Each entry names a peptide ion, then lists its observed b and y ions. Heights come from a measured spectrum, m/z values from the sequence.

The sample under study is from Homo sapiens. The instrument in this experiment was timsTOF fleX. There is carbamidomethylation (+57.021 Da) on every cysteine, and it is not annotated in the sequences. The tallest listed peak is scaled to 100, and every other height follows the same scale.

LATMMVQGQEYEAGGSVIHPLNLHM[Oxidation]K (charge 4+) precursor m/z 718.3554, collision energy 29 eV
417.217 65 b4
431.207 21 y3
548.257 21 b5
647.326 40 b6
652.861 26 y11^2+
658.334 9 y5
681.372 34 y12^2+
709.882 49 y13^2+
745.401 100 y14^2+
775.384 58 b7
809.922 56 y15^2+
832.406 48 b8
868.471 38 y7
891.454 51 y16^2+
955.975 21 y17^2+
960.464 38 b9
1005.530 42 y8
1048.515 55 y19^2+
1089.507 17 b10

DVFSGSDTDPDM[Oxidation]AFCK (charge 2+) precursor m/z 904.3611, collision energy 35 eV
307.143 99 y2
362.171 100 b3
449.203 10 b4
454.212 54 y3
525.249 59 y4
593.257 78 b6
672.284 66 y5
708.284 56 b7
809.331 44 b8
884.364 70 y7
924.358 63 b9
999.391 34 y8
1100.439 21 y9
1215.466 55 y10
1283.473 45 b12
1354.510 34 b13
1359.519 29 y12

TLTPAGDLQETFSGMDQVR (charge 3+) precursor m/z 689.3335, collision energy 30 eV
316.187 46 b3
324.660 12 y5^2+
402.246 39 y3
517.273 45 y4
541.298 42 b6
648.313 47 y5
649.296 69 y11^2+
656.325 36 b7
705.335 40 y6
705.838 68 y12^2+
763.351 26 y13^2+
769.409 47 b8
792.367 100 y7
875.907 78 y16^2+
897.468 39 b9
926.431 65 y17^2+
939.435 96 y8
1026.510 39 b10
1040.483 77 y9
1127.558 25 b11
1169.526 8 y10
1418.680 13 b14

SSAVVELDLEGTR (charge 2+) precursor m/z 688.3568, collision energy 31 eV
444.245 32 b5
462.231 22 y4
573.288 8 b6
575.315 77 y5
690.342 100 y6
801.399 76 b8
803.426 16 y7
932.468 8 y8
1031.537 50 y9
1043.526 25 b10
1100.547 26 b11
1130.605 54 y10
1201.642 21 y11

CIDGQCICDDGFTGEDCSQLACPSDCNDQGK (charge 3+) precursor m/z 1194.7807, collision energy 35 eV
389.149 83 b3
447.220 48 y4
561.263 59 y5
574.229 93 b5
590.721 86 y10^2+
626.240 100 y11^2+
682.782 78 y12^2+
734.260 60 b6
836.320 82 y7
847.344 10 b7
927.856 67 y16^2+
992.378 64 y17^2+
1007.374 24 b8
1020.405 80 y9
1020.888 87 y18^2+
1071.412 53 y19^2+
1122.401 39 b9
1180.436 31 y10
1251.473 39 y11
1288.484 32 y23^2+
1364.557 49 y12
1368.499 54 y24^2+